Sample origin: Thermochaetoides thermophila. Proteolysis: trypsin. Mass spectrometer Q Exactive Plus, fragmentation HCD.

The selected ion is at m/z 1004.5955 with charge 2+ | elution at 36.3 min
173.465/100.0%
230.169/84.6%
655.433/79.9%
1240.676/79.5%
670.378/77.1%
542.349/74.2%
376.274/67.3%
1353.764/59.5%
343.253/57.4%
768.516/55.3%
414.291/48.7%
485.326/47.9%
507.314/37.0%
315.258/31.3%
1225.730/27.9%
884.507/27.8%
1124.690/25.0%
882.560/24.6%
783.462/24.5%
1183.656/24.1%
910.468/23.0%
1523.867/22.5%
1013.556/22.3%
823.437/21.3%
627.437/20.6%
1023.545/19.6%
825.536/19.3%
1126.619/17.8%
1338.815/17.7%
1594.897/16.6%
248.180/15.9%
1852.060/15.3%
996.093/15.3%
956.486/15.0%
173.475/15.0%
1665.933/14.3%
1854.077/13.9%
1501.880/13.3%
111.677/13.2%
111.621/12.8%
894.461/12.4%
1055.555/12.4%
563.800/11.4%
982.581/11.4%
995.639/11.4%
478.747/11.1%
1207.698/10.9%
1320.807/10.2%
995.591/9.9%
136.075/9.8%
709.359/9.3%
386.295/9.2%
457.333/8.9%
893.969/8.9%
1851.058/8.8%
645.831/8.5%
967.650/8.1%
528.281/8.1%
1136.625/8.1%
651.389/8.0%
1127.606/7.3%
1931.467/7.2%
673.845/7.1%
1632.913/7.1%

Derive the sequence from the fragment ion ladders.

The 2+ precursor at m/z 1004.5955 corresponds to a neutral mass of 2007.176 Da.

y series, C-terminal end first, starting from the mass of water plus a proton (19.018):
y1 376.274: +357.256 = K(+229.16)
y2 507.314: +131.040 = M
y3 670.378: +163.064 = Y
y4 783.462: +113.084 = L/I
y5 884.507: +101.045 = T
y6 1013.556: +129.049 = E
y8 1183.656: +170.100 = a gap that could be A + V, or G + L/I
y9 1240.676: +57.020 = G
y10 1353.764: +113.088 = L/I
y12 1523.867: +170.103 = a gap that could be A + V, or G + L/I
y13 1594.897: +71.030 = A
y14 1665.933: +71.036 = A
Remainder from the last y ion to MH+: 342.25 = L/I with the terminal +229.16

Here is the b series, read from the N-terminus and starting from a proton (1.007):
b1 343.253: +342.246 = L/I with the terminal +229.16
b2 414.291: +71.038 = A
b3 485.326: +71.035 = A
b4 542.349: +57.023 = G
b5 655.433: +113.084 = L/I
b6 768.516: +113.083 = L/I
b7 825.536: +57.020 = G
b8 882.560: +57.024 = G
b9 995.639: +113.079 = L/I
b10 1124.690: +129.051 = E
b11 1225.730: +101.040 = T
b12 1338.815: +113.085 = L/I
b13 1501.880: +163.065 = Y
b14 1632.913: +131.033 = M
Mass difference, last b ion to MH+ minus H2O: 357.26 = K(+229.16)

The match is [+229.1629]-LAAGILGGLETIYMK[+229.1629] (calculated mass 2007.184 Da). The masses do not tell L from I, so that choice is not read from the ladders.

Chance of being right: 99%
Peak labels:
136.08 → imm. Y
230.17 → tag ion
315.26 → a_1
343.25 → b_1
376.27 → y_1
386.30 → a_2
414.29 → b_2
457.33 → a_3
485.33 → b_3
507.31 → y_2
542.35 → b_4
627.44 → a_5
655.43 → b_5
670.38 → y_3
768.52 → b_6
783.46 → y_4
825.54 → b_7
882.56 → b_8
884.51 → y_5
967.65 → a_9
995.59 → parent-18(2+)
995.64 → b_9
996.09 → parent-18(2+) 13C
1013.56 → y_6
1124.69 → b_10
1183.66 → y_8
1225.73 → b_11
1240.68 → y_9
1320.81 → b_12-18
1338.82 → b_12
1353.76 → y_10
1501.88 → b_13
1523.87 → y_12
1594.90 → y_13
1632.91 → b_14
1665.93 → y_14